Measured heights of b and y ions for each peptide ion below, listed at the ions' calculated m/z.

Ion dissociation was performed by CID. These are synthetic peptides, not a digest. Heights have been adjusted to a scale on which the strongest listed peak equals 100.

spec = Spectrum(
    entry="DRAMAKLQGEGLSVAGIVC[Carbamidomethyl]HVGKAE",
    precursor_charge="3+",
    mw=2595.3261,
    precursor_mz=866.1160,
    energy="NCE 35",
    peaks={272.135: (5, "b2"), 273.129: (2, "b5++"), 320.674: (1, "y6++"), 337.176: (18, "b6++"), 343.172: (18, "b3"), 347.193: (5, "y3"), 393.718: (4, "b7++"), 404.214: (29, "y4"), 450.224: (4, "y8++"), 474.213: (30, "b4"), 486.258: (4, "b9++"), 503.282: (25, "y5"), 535.277: (77, "y10++"), 545.250: (43, "b5"), 550.779: (12, "b10++"), 579.290: (12, "b11++"), 620.329: (13, "y12++"), 635.832: (41, "b12++"), 640.341: (29, "y6"), 663.845: (9, "y13++"), 673.345: (63, "b6"), 679.348: (18, "b13++"), 720.387: (26, "y14++"), 728.882: (36, "b14++"), 748.898: (29, "y15++"), 764.401: (38, "b15++"), 792.912: (94, "b16++"), 800.372: (65, "y7"), 813.419: (25, "y16++"), 841.930: (33, "y17++"), 849.454: (42, "b17++"), 899.440: (82, "y8"), 914.488: (29, "b8"), 971.509: (13, "b9"), 979.003: (28, "b19++"), 1012.524: (25, "y9"), 1026.549: (26, "y20++"), 1047.533: (93, "b20++"), 1069.546: (100, "y10"), 1097.067: (66, "b21++"), 1100.552: (22, "b10"), 1125.578: (40, "b22++"), 1127.588: (9, "y22++"), 1140.583: (89, "y11"), 1157.573: (11, "b11"), 1163.106: (22, "y23++"), 1189.625: (35, "b23++"), 1239.651: (24, "y12"), 1270.657: (13, "b12"), 1326.683: (40, "y13"), 1357.689: (2, "b13"), 1439.767: (4, "y14"), 1456.758: (3, "b14"), 1496.789: (7, "y15"), 1527.795: (2, "b15"), 1584.816: (1, "b16"), 1625.832: (1, "y16"), 1682.853: (6, "y17"), 1697.900: (1, "b17"), 1796.969: (1, "b18")}
)

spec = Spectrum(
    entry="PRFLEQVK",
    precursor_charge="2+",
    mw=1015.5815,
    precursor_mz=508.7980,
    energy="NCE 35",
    peaks={147.113: (6, "y1"), 246.181: (15, "y2"), 252.145: (1, "y4++"), 254.161: (17, "b2"), 308.687: (1, "y5++"), 322.182: (5, "b5++"), 374.240: (18, "y3"), 386.211: (53, "b6++"), 401.230: (16, "b3"), 435.745: (5, "b7++"), 460.272: (79, "y7++"), 503.282: (14, "y4"), 514.314: (9, "b4"), 616.366: (4, "y5"), 643.356: (62, "b5"), 763.435: (25, "y6"), 771.415: (79, "b6"), 870.483: (100, "b7"), 919.536: (1, "y7")}
)

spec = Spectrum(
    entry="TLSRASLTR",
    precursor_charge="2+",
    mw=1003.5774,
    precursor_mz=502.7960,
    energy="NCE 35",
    peaks={175.119: (64, "y1"), 215.139: (33, "b2"), 238.645: (1, "y4++"), 265.158: (1, "b5++"), 274.164: (1, "y5++"), 276.167: (17, "y2"), 302.171: (5, "b3"), 352.214: (6, "y6++"), 389.251: (23, "y3"), 395.730: (25, "y7++"), 415.740: (8, "b8++"), 452.272: (19, "y8++"), 458.272: (46, "b4"), 476.283: (65, "y4"), 529.309: (11, "b5"), 547.320: (83, "y5"), 616.341: (25, "b6"), 703.421: (3, "y6"), 729.425: (59, "b7"), 790.453: (4, "y7"), 830.473: (100, "b8")}
)

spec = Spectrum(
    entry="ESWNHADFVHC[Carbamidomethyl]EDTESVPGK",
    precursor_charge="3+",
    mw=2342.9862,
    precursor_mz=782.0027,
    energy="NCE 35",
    peaks={244.147: (3, "y5++"), 301.187: (100, "y3"), 327.635: (1, "b5++"), 359.193: (2, "y7++"), 363.154: (1, "b6++"), 400.255: (8, "y4"), 403.161: (2, "b3"), 416.706: (2, "y8++"), 481.227: (4, "y9++"), 487.287: (14, "y5"), 494.201: (2, "b8++"), 517.204: (4, "b4"), 612.265: (15, "b10++"), 616.330: (7, "y6"), 629.772: (32, "y11++"), 654.263: (15, "b5"), 679.306: (15, "y12++"), 692.280: (16, "b11++"), 717.378: (36, "y7"), 725.300: (10, "b6"), 752.840: (36, "y13++"), 756.802: (12, "b12++"), 810.354: (10, "y14++"), 814.315: (17, "b13++"), 832.405: (10, "y8"), 840.327: (20, "b7"), 845.872: (30, "y15++"), 864.839: (6, "b14++"), 914.402: (29, "y16++"), 929.360: (22, "b15++"), 961.447: (20, "y9"), 972.876: (44, "b16++"), 987.396: (8, "b8"), 1022.411: (45, "b17++"), 1064.463: (10, "y18++"), 1070.937: (7, "b18++"), 1086.464: (27, "b9"), 1099.448: (8, "b19++"), 1107.979: (4, "y19++"), 1121.478: (41, "y10"), 1223.523: (7, "b10"), 1258.537: (6, "y11"), 1383.553: (1, "b11"), 1504.674: (2, "y13"), 1512.596: (1, "b12"), 1627.623: (1, "b13"), 1827.797: (1, "y16")}
)

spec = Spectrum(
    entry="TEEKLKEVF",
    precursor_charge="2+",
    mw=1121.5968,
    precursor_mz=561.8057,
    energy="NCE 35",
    peaks={166.086: (10, "y1"), 231.098: (32, "b2"), 265.155: (12, "y2"), 301.163: (1, "b5++"), 360.140: (8, "b3"), 365.211: (3, "b6++"), 382.239: (1, "y6++"), 394.197: (3, "y3"), 429.732: (13, "b7++"), 446.761: (26, "y7++"), 479.266: (100, "b8++"), 488.235: (20, "b4"), 511.282: (4, "y8++"), 522.292: (12, "y4"), 601.319: (12, "b5"), 635.376: (11, "y5"), 729.414: (11, "b6"), 763.471: (11, "y6"), 858.457: (18, "b7"), 892.514: (27, "y7"), 957.525: (23, "b8"), 1021.556: (1, "y8")}
)

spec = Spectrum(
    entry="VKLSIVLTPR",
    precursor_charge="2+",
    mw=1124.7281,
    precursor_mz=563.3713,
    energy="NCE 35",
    peaks={175.119: (2, "y1"), 228.171: (18, "b2"), 271.189: (1, "b5++"), 272.172: (7, "y2"), 293.190: (1, "y5++"), 341.255: (11, "b3"), 373.219: (23, "y3"), 377.265: (1, "b7++"), 393.248: (3, "y7++"), 428.287: (5, "b4"), 449.790: (1, "y8++"), 476.315: (2, "b9++"), 486.303: (22, "y4"), 513.837: (21, "y9++"), 541.371: (23, "b5"), 585.372: (47, "y5"), 640.439: (11, "b6"), 698.456: (19, "y6"), 753.523: (20, "b7"), 785.488: (55, "y7"), 854.571: (9, "b8"), 898.572: (100, "y8"), 951.624: (1, "b9"), 1026.667: (1, "y9")}
)

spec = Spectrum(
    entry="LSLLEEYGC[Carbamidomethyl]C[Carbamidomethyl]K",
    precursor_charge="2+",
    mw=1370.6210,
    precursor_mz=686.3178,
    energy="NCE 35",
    peaks={201.123: (1, "b2"), 307.143: (9, "y2"), 314.207: (13, "b3"), 344.133: (1, "y5++"), 408.654: (2, "y6++"), 427.292: (10, "b4"), 467.174: (20, "y3"), 524.196: (62, "y4"), 529.718: (4, "y8++"), 556.334: (9, "b5"), 586.260: (26, "y9++"), 629.776: (4, "y10++"), 816.302: (57, "y6"), 848.440: (15, "b7"), 905.461: (7, "b8"), 945.344: (100, "y7"), 1058.428: (38, "y8"), 1065.492: (5, "b9"), 1171.512: (12, "y9"), 1225.523: (5, "b10"), 1258.544: (3, "y10")}
)

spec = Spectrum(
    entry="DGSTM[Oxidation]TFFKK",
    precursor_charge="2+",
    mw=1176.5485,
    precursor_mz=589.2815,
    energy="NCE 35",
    peaks={173.056: (1, "b2"), 260.088: (2, "b3"), 275.208: (4, "y2"), 361.135: (1, "b4"), 409.217: (1, "y6++"), 422.276: (7, "y3"), 459.741: (10, "y7++"), 503.257: (13, "y8++"), 508.171: (1, "b5"), 531.768: (100, "y9++"), 569.345: (6, "y4"), 609.218: (1, "b6"), 670.392: (9, "y5"), 756.287: (2, "b7"), 817.428: (7, "y6"), 903.355: (3, "b8"), 918.475: (6, "y7"), 1005.507: (1, "y8"), 1031.450: (3, "b9"), 1062.529: (1, "y9")}
)

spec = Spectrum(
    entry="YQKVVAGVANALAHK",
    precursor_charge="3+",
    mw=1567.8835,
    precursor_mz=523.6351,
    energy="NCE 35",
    peaks={147.113: (1, "y1"), 178.108: (1, "y3++"), 234.650: (1, "y4++"), 260.150: (2, "b4++"), 270.169: (2, "y5++"), 284.172: (6, "y2"), 292.129: (23, "b2"), 327.190: (8, "y6++"), 345.203: (2, "b6++"), 355.209: (12, "y3"), 362.709: (24, "y7++"), 373.713: (6, "b7++"), 412.243: (5, "y8++"), 420.224: (6, "b3"), 423.248: (8, "b8++"), 440.754: (10, "y9++"), 458.766: (5, "b9++"), 468.293: (25, "y4"), 476.272: (15, "y10++"), 515.788: (28, "b10++"), 519.293: (1, "b4"), 539.330: (18, "y5"), 551.306: (13, "b11++"), 575.341: (29, "y12++"), 607.848: (4, "b12++"), 618.361: (11, "b5"), 639.388: (100, "y13++"), 643.367: (4, "b13++"), 653.373: (45, "y6"), 689.398: (12, "b6"), 703.417: (14, "y14++"), 711.896: (17, "b14++"), 724.410: (46, "y7"), 746.420: (22, "b7"), 823.478: (3, "y8"), 845.488: (16, "b8"), 880.500: (7, "y9"), 916.525: (7, "b9"), 951.537: (5, "y10"), 1030.568: (1, "b10"), 1050.605: (2, "y11"), 1101.605: (1, "b11"), 1149.674: (1, "y12"), 1285.726: (1, "b13")}
)